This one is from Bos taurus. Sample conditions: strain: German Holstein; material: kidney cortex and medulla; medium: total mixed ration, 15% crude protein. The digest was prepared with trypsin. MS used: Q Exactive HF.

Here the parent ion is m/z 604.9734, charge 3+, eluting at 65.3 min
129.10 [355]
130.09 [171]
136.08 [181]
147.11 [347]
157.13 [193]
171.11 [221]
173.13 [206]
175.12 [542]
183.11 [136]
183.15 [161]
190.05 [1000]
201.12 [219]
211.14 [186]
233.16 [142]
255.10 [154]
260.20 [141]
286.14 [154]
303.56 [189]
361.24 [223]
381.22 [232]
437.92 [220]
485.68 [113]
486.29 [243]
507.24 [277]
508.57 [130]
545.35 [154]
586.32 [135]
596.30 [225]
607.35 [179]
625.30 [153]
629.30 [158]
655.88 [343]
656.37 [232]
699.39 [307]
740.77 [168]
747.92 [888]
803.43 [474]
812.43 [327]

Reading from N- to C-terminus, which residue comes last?
Residue: arginine (R).

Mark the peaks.
175.12 = y1; 183.15 = int. PL-CO; 190.05 = b1; 211.14 = int. PL; 255.10 = b2-CH4SO; 486.29 = y8(2+); 545.35 = y4; 607.35 = y10(2+); 655.88 = y11(2+); 699.39 = y12(2+); 747.92 = y13(2+); 803.43 = y14-H2O(2+); 812.43 = y14(2+)

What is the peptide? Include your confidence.
[Acetyl]-M[Oxidation]EPSPLELPTDTLRR
Probability: 0.90

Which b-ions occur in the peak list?
b1.

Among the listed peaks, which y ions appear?
y1, y4, y8, y10, y11, y12, y13 and y14.

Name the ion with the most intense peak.
The identity of the m/z 190.05 peak is b1: the first residue (M), charge 1+.